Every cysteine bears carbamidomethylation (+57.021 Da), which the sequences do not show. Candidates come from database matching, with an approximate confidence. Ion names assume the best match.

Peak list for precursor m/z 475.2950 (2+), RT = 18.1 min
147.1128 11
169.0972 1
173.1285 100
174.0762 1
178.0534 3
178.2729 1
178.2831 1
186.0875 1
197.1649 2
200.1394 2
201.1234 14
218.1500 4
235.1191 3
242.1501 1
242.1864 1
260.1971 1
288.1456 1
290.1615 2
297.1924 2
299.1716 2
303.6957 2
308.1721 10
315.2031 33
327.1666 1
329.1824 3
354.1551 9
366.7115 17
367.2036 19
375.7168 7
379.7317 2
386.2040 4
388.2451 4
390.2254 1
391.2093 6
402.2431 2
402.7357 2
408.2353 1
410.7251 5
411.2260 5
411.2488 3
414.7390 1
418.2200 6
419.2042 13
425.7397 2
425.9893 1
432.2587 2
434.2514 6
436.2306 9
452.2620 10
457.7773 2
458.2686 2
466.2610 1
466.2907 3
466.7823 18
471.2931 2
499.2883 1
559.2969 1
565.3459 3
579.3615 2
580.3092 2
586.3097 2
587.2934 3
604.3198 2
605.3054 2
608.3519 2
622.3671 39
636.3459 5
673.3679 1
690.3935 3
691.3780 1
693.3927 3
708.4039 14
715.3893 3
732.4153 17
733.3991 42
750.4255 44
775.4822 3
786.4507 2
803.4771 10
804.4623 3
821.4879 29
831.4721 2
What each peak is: y1 (147.1128); y2 (260.1971); y4 (579.3615); y5 (708.4039); y6 (821.4879); y6^2+ (411.2488); b2 (242.1864); b5 (690.3935); b6 (803.4771); b6^2+ (402.2431); y5-NH3 (691.3780); y6-NH3 (804.4623); y6-NH3^2+ (402.7357); b5-NH3 (673.3679); b6-NH3 (786.4507); a6 (775.4822); p-H2O^2+ (466.2907); p-NH3^2+ (466.7823)
Interpretation: KLERYLK
Reliability: 99%
Elemental formula: C44H76N12O11
Share of listed intensity explained: 18%
Observed mass: 948.575 Da
Stretches of unproven order: R4-Y5
Looks chimeric with: SIQGIHPAK/2 at m/z 475.77, with b2 (201.1234); y2 (218.1500); y3 (315.2031); b3 (329.1824); b4 (386.2040); y4 (452.2620); b5 (499.2883); y5 (565.3459); y6 (622.3671); b6 (636.3459); b7 (733.3991); y7 (750.4255)

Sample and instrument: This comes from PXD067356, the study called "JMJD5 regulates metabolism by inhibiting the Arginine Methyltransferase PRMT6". The study covers Homo sapiens and Mus musculus. Experimental condition: genotype: JMJD5 catalytically dead mutant. Proteolysis was carried out with trypsin. Precursors were fragmented using HCD; instrument: Orbitrap Fusion Lumos.